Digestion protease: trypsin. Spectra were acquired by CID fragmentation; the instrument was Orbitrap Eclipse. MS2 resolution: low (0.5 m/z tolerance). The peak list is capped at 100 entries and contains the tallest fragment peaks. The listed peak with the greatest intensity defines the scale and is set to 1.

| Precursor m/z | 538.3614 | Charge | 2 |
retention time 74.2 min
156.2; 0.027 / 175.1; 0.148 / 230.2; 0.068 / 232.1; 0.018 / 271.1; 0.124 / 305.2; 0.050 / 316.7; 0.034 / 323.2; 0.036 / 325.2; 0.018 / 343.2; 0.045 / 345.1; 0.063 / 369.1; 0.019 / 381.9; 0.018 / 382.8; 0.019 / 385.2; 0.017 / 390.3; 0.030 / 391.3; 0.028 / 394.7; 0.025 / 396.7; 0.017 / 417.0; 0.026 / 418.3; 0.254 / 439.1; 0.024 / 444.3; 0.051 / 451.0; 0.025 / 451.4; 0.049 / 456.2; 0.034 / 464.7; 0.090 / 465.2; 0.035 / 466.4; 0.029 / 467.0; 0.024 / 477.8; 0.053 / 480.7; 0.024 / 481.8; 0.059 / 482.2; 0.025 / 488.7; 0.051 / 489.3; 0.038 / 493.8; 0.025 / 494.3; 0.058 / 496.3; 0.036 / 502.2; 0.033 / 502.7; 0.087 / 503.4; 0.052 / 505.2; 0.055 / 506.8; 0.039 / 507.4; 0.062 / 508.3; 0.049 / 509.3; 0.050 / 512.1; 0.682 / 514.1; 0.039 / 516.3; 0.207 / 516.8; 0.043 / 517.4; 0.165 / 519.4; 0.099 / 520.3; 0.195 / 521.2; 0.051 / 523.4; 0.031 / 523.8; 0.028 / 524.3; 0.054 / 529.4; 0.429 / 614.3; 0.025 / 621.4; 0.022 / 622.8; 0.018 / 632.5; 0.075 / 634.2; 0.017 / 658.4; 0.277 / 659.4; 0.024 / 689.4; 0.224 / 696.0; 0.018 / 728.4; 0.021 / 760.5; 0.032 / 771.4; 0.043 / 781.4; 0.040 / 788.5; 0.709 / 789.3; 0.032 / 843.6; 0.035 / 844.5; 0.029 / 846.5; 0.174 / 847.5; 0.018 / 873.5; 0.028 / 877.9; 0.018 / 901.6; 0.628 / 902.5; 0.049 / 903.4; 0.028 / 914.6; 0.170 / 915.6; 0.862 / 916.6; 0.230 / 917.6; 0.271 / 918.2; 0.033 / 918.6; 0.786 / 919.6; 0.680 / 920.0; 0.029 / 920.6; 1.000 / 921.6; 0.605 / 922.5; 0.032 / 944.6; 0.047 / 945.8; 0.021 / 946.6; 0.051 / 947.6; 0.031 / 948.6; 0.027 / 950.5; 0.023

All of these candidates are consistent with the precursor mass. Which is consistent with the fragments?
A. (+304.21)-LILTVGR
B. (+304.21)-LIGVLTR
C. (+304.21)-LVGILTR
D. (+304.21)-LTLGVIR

Answer: D
In terms of matched b and y ions, the counts are 6 for A, 5 for B, 6 for C and 9 for D.

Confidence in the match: confident
Fragment matches: b5 (788.5), b6 (901.6), parent-H2O 2+ (529.4), y6 (658.4), b1 (418.3), b4 (689.4), y1 (175.1), y2-NH3 (271.1), b2 (519.4), b3 (632.5), y4 (444.3), b6 isotope (902.5), a5 (760.5), a1 (390.3), b3-H2O (614.3), y6 isotope (659.4)